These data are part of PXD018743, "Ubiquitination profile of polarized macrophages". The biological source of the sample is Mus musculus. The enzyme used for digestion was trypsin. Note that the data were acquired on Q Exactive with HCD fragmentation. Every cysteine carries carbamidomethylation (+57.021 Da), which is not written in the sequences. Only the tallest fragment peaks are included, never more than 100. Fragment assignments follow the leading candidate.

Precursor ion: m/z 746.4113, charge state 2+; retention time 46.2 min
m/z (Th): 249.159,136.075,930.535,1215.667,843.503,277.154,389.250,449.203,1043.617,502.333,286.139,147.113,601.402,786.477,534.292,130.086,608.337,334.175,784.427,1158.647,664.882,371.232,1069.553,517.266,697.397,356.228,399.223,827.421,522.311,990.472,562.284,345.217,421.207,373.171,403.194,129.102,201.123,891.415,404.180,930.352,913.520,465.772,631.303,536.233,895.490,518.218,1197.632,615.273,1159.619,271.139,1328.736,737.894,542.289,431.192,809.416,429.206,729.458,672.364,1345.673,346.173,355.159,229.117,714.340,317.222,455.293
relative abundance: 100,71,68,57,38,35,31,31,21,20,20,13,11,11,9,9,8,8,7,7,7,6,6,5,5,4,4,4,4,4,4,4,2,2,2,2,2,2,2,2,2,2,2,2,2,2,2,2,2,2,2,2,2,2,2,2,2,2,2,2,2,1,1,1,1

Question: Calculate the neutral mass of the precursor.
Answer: In daltons, 1490.808, from (m/z − 1.00728) × 2.

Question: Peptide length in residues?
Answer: A total of 13 residues.

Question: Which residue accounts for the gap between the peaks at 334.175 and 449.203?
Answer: Observed 115.028, residue mass 115.027, matched to aspartate (D).

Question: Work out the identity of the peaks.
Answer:
129.102	y1-H2O
130.086	y1-NH3
136.075	Imm-Y
147.113	y1
201.123	internal LS
229.117	internal DL
249.159	a2
277.154	b2
286.139	internal LGD
334.175	b3
356.228	internal LK[GG]
373.171	internal GDLS
389.250	y2
399.223	internal LGDL
421.207	a4
431.192	b4-H2O
449.203	b4
465.772	y8++
502.333	y3
522.311	y9++
534.292	a5
562.284	b5
601.402	y4
608.337	y11++
631.303	b6-H2O
664.882	y12++
729.458	y5
737.894	precursor-NH3++
786.477	y6
843.503	y7
891.415	b9
930.535	y8
1043.617	y9
1158.647	y10
1215.667	y11

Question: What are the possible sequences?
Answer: YLGDLSGGQVLK[GG]K [99%]

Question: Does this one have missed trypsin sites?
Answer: None.

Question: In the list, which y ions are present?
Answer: y1, y2, y3, y4, y5, y6, y7, y8, y9, y10, y11 and y12.

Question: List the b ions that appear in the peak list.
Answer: b2, b3, b4, b5 and b9.

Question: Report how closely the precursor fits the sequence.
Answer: Theory gives m/z 746.4119; the error is then -0.8 ppm.